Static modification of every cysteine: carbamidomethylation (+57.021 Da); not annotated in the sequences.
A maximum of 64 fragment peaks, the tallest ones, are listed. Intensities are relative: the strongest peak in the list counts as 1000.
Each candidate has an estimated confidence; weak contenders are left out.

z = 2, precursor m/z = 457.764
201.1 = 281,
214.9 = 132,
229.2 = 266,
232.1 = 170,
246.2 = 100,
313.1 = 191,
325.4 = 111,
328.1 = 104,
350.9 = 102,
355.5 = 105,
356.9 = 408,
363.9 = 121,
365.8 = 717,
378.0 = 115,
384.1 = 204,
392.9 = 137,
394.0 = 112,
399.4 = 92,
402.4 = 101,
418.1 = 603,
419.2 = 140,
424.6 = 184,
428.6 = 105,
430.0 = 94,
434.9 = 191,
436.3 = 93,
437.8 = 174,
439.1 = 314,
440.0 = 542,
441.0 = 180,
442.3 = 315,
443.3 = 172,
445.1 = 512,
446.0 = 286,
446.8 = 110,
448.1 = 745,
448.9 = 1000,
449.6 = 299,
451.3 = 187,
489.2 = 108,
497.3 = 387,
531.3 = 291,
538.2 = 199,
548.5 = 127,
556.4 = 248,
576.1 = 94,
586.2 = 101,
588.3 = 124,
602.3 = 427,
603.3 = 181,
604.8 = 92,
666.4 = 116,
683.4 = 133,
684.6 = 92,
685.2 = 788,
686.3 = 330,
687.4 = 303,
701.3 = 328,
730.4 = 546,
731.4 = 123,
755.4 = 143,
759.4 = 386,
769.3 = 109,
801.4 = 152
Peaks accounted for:
* 232.1 = y2 +GR
* 418.1 = y3 +W
* 531.3 = y4 +L
* 602.3 = y5 +A
* 730.4 = y6 +Q
* 365.8 = y6^2
* 801.4 = y7 +A
* 313.1 = b3 +IAQ
* 384.1 = b4 +A
* 497.3 = b5 +L
* 683.4 = b6 +W
* 666.4 = b6-17
* 448.9 = precursor-18^2
* 419.2 = y3 M+1
* 603.3 = y5 M+1
* 731.4 = y6 M+1
Best hit: IAQALWGR 99%
Mods: none
Calculated monoisotopic mass: 913.5134 Da
Matched intensity: 34%
Cleavages seen: 6 of 7
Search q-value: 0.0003
Protein: Peptidase M50 domain-containing protein (KP509_26G054600, A0A8T2RL19)
Organism: Ceratopteris richardii
Precursor neutral mass: 913.513 Da

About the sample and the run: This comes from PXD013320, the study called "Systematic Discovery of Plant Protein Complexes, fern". Source species: Ceratopteris richardii. Conditions of this sample: run type: fraction series; material: frond extract; extract: native extract, size exclusion chromatography. Digestion of the proteins employed trypsin. Instrument for these spectra: Orbitrap Fusion. Low-resolution MS/MS; allow 0.5 m/z on fragment masses.